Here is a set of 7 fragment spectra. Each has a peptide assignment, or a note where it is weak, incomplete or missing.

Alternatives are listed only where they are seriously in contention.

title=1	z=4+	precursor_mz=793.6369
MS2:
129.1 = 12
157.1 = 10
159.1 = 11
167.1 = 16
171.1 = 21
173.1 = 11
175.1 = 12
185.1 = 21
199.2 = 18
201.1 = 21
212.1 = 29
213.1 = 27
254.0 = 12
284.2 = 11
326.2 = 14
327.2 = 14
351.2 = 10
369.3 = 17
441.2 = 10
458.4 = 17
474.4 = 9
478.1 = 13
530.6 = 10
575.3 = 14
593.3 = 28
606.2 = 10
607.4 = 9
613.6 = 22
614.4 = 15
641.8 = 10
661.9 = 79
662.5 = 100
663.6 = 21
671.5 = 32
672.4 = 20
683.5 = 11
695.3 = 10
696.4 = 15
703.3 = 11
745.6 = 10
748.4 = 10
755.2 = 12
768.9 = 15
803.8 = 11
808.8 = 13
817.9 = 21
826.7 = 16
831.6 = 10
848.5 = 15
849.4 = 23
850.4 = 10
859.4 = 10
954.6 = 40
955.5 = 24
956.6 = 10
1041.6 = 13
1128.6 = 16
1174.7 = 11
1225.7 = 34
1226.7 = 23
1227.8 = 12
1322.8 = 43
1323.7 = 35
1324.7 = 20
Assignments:
* 175.1 = y1
* 458.4 = y3
* 474.4 = b9^2+ or b5-18
* 478.1 = y9^2+
* 575.3 = b6-18
* 593.3 = b6
* 613.6 = y12^2+
* 614.4 = y5
* 641.8 = b12^2+
* 661.9 = y13^2+
* 671.5 = y6
* 826.7 = b16^2+
* 954.6 = y9
* 955.5 = y9 isotope
* 1041.6 = y10
* 1128.6 = y11
* 1225.7 = y12
* 1226.7 = y12 isotope
* 1322.8 = y13
* 1323.7 = y13 isotope
Proposed sequence: GTPVHTPKES(ph)PAGTPNPTPPSSPSVGGVPWR (more likely than not); or GTPVHT(ph)PKESPAGTPNPTPPSSPSVGGVPWR (less likely)

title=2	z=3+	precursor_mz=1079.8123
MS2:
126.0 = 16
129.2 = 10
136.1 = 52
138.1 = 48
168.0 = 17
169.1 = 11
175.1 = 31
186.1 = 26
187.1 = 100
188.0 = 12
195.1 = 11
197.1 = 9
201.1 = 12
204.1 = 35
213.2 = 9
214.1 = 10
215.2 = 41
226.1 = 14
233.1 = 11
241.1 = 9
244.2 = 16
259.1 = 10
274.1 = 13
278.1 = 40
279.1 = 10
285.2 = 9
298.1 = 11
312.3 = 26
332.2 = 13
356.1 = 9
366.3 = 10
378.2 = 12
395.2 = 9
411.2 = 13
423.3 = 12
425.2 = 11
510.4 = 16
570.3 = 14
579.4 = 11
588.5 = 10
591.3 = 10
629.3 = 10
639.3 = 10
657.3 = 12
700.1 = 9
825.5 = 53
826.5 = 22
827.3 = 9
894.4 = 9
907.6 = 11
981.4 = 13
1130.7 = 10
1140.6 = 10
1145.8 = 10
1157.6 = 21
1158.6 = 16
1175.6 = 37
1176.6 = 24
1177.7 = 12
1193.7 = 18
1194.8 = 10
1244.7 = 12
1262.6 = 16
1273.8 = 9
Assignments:
* 136.1 = immonium Y
* 175.1 = y1
* 187.1 = a2
* 215.2 = b2
* 312.3 = y2
* 378.2 = b3
* 411.2 = y3
* 510.4 = y4
* 591.3 = b5
* 825.5 = y7
* 826.5 = y7 isotope
* 1130.7 = y20^2+
* 1175.6 = y11-98
* 1176.6 = y10
* 1177.7 = y10 isotope
* 1262.6 = y12-98
Proposed sequence: TLYNVEEEDNTPSTHFSPPSS(ph)PSMVVHR (highly likely)
Mass error: +0.9 ppm
Residues the ladder does not order: T1-L2, N4-V5, D9-P18, P19-S21, P22-M24

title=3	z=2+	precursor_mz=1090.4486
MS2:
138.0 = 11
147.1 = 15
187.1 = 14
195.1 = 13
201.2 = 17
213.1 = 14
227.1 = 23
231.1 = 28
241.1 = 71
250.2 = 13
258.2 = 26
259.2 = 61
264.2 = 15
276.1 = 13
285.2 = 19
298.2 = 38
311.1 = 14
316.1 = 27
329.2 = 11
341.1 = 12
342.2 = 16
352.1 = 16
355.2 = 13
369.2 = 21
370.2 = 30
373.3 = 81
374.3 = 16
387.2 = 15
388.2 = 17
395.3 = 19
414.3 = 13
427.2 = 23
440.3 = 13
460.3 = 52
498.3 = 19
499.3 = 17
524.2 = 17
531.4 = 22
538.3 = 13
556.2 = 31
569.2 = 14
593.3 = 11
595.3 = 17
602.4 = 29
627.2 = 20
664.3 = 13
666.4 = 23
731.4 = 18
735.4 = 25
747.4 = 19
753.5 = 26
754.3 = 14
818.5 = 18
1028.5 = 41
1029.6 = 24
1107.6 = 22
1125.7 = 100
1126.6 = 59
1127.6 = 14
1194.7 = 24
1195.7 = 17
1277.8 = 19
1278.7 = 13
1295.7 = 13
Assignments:
* 147.1 = y1
* 231.1 = a2
* 241.1 = b2-18
* 258.2 = y2-18
* 259.2 = b2
* 276.1 = y2
* 370.2 = b3-18
* 373.3 = y3
* 374.3 = y3 isotope
* 388.2 = b3
* 460.3 = y4
* 531.4 = y5
* 556.2 = b5-18
* 602.4 = y6
* 627.2 = b6-18
* 731.4 = y7
* 1028.5 = y10
* 1029.6 = y10 isotope
* 1107.6 = y11-18
* 1125.7 = y11
* 1126.6 = y11 isotope
* 1194.7 = y12-98
* 1195.7 = y12-98 isotope
* 1295.7 = y13-98
Proposed sequence: EEEEGAAATS(ph)PPAEEAASPEK (highly likely); or EEEEGAAAT(ph)SPPAEEAASPEK (less likely)
Mass error: -0.7 ppm
Residues the ladder does not order: E4-S10, P12-E14

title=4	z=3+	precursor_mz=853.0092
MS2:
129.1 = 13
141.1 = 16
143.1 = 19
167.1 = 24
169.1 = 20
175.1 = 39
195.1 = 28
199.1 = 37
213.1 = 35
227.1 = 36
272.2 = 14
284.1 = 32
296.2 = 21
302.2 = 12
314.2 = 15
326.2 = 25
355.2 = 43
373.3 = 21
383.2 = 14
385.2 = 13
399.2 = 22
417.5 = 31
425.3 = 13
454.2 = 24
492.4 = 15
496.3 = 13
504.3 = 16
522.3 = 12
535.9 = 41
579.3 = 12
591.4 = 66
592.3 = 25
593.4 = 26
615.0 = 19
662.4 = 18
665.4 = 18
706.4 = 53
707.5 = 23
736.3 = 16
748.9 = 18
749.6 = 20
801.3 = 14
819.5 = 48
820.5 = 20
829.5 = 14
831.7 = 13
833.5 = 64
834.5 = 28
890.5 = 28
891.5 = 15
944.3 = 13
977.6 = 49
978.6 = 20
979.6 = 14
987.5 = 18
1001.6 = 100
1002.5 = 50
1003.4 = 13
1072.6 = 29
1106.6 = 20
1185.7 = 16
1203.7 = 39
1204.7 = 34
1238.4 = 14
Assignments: none made
Proposed sequence: no confident match

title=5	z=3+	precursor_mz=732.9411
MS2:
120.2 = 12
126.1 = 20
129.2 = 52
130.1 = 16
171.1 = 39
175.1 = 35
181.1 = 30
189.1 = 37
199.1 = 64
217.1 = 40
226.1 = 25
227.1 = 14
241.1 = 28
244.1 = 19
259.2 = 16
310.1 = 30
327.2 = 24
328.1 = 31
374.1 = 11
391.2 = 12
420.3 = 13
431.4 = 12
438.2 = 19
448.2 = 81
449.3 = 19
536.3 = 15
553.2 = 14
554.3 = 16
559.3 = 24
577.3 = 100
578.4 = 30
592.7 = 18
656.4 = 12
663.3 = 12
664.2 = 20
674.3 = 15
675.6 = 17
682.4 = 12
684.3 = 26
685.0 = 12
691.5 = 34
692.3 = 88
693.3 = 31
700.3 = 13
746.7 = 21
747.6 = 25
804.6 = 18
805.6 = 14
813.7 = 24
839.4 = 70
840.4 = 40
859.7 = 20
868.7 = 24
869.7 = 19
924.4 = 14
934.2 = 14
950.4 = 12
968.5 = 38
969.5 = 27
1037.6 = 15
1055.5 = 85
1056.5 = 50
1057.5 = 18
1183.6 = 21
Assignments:
* 120.2 = immonium F
* 175.1 = y1
* 189.1 = a2
* 199.1 = b2-18
* 217.1 = b2
* 391.2 = y3
* 420.3 = y7^2+
* 448.2 = y4
* 449.3 = y4 isotope
* 559.3 = y5-18
* 577.3 = y5
* 578.4 = y5 isotope
* 592.7 = y10^2+
* 674.3 = y6-18
* 691.5 = y12-98^2+
* 692.3 = y6
* 693.3 = y6 isotope
* 839.4 = y7
* 840.4 = y7 isotope
* 950.4 = y8-18
* 968.5 = y8
* 969.5 = y8 isotope
* 1055.5 = y9
* 1056.5 = y9 isotope
* 1183.6 = y10
Proposed sequence: ESEENET(ph)DKSEFDEGSER (highly likely); or ES(ph)EENETDKSEFDEGSER (less likely)
Mass error: -0.0 ppm
Residues the ladder does not order: E1-S2, E3-D8, S16-E17

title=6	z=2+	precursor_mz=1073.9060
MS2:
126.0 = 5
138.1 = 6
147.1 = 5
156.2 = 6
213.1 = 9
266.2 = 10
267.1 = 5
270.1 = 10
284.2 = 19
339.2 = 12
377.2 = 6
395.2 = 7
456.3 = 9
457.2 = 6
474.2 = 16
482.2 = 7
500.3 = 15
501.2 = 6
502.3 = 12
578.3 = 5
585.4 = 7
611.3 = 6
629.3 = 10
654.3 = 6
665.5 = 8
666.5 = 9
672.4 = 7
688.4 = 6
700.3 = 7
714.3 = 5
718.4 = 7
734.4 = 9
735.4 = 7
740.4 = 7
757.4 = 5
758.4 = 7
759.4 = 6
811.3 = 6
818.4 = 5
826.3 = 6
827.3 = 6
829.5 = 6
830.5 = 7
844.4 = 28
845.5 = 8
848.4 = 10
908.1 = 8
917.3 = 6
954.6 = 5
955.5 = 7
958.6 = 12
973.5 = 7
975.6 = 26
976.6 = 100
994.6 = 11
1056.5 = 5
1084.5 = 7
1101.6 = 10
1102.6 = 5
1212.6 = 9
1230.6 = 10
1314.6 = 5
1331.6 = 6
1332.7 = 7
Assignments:
* 147.1 = y1
* 266.2 = y2-18
* 284.2 = y2
* 395.2 = y3-18
* 482.2 = y4-18
* 500.3 = y4
* 501.2 = y4 isotope
* 611.3 = y5-18
* 629.3 = y5
* 666.5 = y11^2+
* 718.4 = b7-98
* 740.4 = y6-17
* 757.4 = y6
* 826.3 = y7-18
* 844.4 = y7
* 845.5 = y7 isotope
* 917.3 = b8
* 954.6 = y8-18
* 955.5 = y8-17
* 1084.5 = y9-17
* 1101.6 = y9
* 1102.6 = y9 isotope
* 1212.6 = y10-18
* 1230.6 = y10
* 1314.6 = y11-17
* 1331.6 = y11
Proposed sequence: ES(ph)PDGSYTEEQSQESEHK (more likely than not); or ESPDGS(ph)YTEEQSQESEHK (less likely)

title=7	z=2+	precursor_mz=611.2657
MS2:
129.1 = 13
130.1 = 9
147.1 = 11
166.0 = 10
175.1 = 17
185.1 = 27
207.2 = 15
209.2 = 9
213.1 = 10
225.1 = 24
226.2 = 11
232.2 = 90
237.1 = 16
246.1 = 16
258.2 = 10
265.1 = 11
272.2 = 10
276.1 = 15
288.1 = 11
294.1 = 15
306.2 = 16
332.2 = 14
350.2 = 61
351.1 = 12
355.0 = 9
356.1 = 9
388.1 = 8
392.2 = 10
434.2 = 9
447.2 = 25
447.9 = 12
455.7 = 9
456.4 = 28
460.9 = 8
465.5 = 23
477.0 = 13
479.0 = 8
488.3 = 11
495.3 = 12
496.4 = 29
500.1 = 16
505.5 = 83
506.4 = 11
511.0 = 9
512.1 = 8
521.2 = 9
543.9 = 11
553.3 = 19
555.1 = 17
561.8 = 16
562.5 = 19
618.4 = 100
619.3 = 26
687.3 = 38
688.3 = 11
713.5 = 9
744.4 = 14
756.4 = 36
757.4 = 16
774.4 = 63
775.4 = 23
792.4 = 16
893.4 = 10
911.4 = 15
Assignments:
* 175.1 = y1
* 185.1 = a2
* 213.1 = b2
* 232.2 = y2
* 332.2 = b3-18
* 350.2 = b3
* 351.1 = b3 isotope
* 388.1 = y8-98^2+
* 434.2 = y4
* 505.5 = y9^2+
* 521.2 = y5
* 562.5 = p-98^2+
* 618.4 = y6
* 619.3 = y6 isotope
* 687.3 = y7-98
* 688.3 = y7-98 isotope
* 774.4 = y8-98
* 775.4 = y8-98 isotope
* 911.4 = y9-98
Proposed sequence: IVHSS(ph)PSSDGR (more likely than not); or IVHS(ph)SPSSDGR (less likely)

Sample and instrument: In terms of species, the sample is from Mus musculus. Recorded on Orbitrap Fusion Lumos. Expect fragment mass errors of up to 0.5 m/z.